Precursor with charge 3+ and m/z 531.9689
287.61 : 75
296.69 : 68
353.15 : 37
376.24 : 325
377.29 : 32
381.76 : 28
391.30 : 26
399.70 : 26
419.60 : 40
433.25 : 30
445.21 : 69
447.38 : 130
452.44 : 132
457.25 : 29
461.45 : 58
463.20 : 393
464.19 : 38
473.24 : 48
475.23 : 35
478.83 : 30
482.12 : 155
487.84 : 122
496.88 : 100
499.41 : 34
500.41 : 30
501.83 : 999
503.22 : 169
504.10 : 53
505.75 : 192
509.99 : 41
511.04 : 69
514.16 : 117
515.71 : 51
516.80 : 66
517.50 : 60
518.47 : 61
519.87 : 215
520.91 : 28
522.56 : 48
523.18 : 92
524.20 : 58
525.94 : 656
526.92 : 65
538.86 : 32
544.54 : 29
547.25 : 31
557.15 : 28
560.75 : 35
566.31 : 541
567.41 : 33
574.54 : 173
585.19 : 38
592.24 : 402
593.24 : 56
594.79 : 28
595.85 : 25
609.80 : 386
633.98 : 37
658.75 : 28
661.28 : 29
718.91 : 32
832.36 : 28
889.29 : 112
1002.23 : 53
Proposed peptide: (+229.16)-ILESC(+57.02)GIESK(+229.16)
Probability correct: 99%
Mods: a TMT 6/10/11-plex tag on the N-terminus, carbamidomethylation on C5 and a TMT 6/10/11-plex tag on K10 | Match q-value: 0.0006 | From protein: TRPM8 channel-associated factor 1 (Tcaf1, Q8BNE1) | Protein positions: 104-113 | Organism: Mus musculus | Precursor neutral mass: 1592.885 Da | Order taken from the database: I1-E3, S4-C5
Assigned peaks: b7(2+) at 501.83 | precursor-H2O(3+) at 525.94 | b8(2+) at 566.31 | y3 at 592.24 | y2 at 463.20 | b9(2+) at 609.80 | y1 at 376.24 | y7(2+) at 505.75 | b6 at 889.29 | y3 13C at 593.24 | y2 13C at 464.19 | b3 at 585.19 | y1 13C at 377.29 | b5 at 832.36 | y5(2+) at 381.76

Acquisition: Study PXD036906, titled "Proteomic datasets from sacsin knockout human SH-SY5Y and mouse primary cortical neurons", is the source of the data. Sample origin: Mus musculus. Digestion of the proteins employed trypsin. The fragmentation method was CID. Expect fragment mass errors of up to 0.5 m/z.